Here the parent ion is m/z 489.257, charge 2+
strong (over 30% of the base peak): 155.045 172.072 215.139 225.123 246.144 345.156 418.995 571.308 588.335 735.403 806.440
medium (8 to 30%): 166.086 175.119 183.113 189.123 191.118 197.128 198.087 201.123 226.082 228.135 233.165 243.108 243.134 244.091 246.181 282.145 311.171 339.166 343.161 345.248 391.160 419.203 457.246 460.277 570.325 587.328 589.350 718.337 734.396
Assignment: GNAFQDVVK
Confidence: 0.99
PTMs: none | Molecular formula: C43H68N12O14 | Calculated monoisotopic mass: 976.4978 Da | Cleavages seen: 6 of 8 | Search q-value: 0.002 | Measured neutral mass: 976.499 Da | Peptide ends: one end was not made by the enzyme | Stretches of unproven order: G1-N2, V8-K9
Ion assignments:
m/z 246.181: y2
m/z 345.248: y3
m/z 460.277: y4
m/z 588.335: y5
m/z 735.403: y6
m/z 806.440: y7
m/z 172.072: b2
m/z 243.108: b3
m/z 570.325: y5-H2O
m/z 571.308: y5-NH3
m/z 155.045: b2-NH3
m/z 226.082: b3-NH3
m/z 244.091: internal QD
m/z 343.161: internal QDV
m/z 391.160: internal FQD

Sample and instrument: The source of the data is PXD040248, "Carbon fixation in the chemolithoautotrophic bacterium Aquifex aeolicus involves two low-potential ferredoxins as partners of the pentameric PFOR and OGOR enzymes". Source organism: Aquifex aeolicus. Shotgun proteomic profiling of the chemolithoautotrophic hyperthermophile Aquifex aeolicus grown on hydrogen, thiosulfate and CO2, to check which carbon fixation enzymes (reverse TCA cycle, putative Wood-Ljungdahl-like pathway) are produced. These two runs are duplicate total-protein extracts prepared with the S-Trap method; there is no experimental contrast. The sample: strain: VF5; material: cells; medium: SME mineral medium with thiosulfate under H2/CO2; time: late exponential phase; extract: total protein extract (5% SDS), S-Trap digestion. Proteins were digested with trypsin. Acquisition: HCD on Q Exactive.